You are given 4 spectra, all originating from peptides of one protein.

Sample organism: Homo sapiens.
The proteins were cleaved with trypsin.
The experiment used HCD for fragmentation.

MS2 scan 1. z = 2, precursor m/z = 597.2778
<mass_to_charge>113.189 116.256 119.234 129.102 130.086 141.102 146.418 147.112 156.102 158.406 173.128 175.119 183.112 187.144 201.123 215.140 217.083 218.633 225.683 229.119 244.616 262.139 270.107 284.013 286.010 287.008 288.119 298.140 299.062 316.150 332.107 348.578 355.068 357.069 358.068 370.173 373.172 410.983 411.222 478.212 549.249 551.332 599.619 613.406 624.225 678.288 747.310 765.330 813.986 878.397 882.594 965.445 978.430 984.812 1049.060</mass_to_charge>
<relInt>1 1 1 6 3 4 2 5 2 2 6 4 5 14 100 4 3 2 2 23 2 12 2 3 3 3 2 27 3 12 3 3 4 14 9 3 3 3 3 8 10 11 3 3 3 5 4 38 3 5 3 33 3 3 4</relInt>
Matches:
- DLSLSEASEN[+0.9840]K - 99%
Marked peaks:
129.102 y1-H2O
130.086 y1-NH3
147.112 y1
201.123 a2
217.083 internal-SE
229.119 b2
262.139 y2
270.107 internal-SEA-H2O
288.119 internal-SEA
298.140 b3-H2O
316.150 b3
332.107 internal-SEN[+0.9840]
373.172 y3-H2O
411.222 b4-H2O
478.212 y4
549.249 y5
678.288 y6
747.310 y7-H2O
765.330 y7
878.397 y8
965.445 y9

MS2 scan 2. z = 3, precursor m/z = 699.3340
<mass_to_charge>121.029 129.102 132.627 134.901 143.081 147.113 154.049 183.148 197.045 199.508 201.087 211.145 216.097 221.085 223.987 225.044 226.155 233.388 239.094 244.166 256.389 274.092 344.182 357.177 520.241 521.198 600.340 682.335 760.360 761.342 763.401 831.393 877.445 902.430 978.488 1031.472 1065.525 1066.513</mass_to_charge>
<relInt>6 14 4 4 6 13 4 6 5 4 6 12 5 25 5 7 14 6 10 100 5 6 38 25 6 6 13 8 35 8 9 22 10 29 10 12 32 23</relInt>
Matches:
- RKEGSSDAAESTNYNEIPK - 99%
Marked peaks:
129.102 y1-H2O
143.081 internal-AA
147.113 y1
183.148 internal-IP-CO
201.087 internal-AE
211.145 internal-IP
216.097 internal-TN
226.155 y2-H2O
244.166 y2
357.177 internal-NEI
520.241 internal-YNEI
521.198 internal-NYNE
600.340 y5
760.360 b7
761.342 y14-NH3++
763.401 y6
831.393 b8
877.445 y7
902.430 b9
978.488 y8
1031.472 b10
1065.525 y9

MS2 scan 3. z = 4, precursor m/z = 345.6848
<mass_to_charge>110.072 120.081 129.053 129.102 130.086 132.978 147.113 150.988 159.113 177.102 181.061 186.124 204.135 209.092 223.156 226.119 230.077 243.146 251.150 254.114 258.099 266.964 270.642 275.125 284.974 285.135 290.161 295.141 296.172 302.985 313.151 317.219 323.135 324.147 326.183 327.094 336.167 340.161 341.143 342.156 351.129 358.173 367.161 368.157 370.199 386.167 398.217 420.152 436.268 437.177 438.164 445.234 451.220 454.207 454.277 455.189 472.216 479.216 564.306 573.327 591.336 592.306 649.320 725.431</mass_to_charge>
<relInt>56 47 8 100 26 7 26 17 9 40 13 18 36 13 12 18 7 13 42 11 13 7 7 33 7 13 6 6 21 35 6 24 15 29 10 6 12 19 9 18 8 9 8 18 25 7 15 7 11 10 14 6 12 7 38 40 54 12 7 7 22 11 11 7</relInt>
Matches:
- NKDNIGFHHLGK - 99%
Marked peaks:
110.072 immonium H
120.081 immonium F
129.102 y1-H2O
130.086 y1-NH3
147.113 y1
159.113 y3++
186.124 y2-H2O
204.135 y2
223.156 internal-HL-CO
226.119 b2-NH3
230.077 internal-DN
243.146 b2
251.150 internal-HL
275.125 internal-HH
285.135 internal-FH
296.172 y5++
313.151 b6-NH3++
317.219 y3
340.161 b3-H2O
341.143 b3-NH3
342.156 internal-GFH
358.173 b3
398.217 y7++
436.268 y4-H2O
445.234 internal-HHLG
454.207 b4-H2O
454.277 y4
455.189 b4-NH3
472.216 b4
479.216 internal-GFHH
591.336 y5

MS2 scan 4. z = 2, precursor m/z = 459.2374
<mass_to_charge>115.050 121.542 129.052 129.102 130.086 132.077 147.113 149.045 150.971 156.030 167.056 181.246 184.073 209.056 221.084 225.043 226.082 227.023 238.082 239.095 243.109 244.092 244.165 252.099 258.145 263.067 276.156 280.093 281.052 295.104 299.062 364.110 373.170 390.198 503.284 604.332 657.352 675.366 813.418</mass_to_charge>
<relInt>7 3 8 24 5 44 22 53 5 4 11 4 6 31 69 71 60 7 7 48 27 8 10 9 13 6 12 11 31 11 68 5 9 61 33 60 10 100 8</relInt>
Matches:
- NQATLNEK - 99%
Marked peaks:
129.102 y1-H2O
130.086 y1-NH3
147.113 y1
226.082 b2-NH3
243.109 b2
244.092 internal-NE
258.145 y2-H2O
276.156 y2
373.170 y3-NH3
390.198 y3
503.284 y4
604.332 y5
657.352 y6-H2O
675.366 y6

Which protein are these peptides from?
Matrix extracellular phosphoglycoprotein (MEPE, Q9NQ76).

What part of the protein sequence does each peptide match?
NKDNIGFHHLGK (41-52), DLSLSEASENK (71-81), RKEGSSDAAESTNYNEIPK (383-401), NQATLNEK (417-424).

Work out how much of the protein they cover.
Covered residues: 50/525 (10%).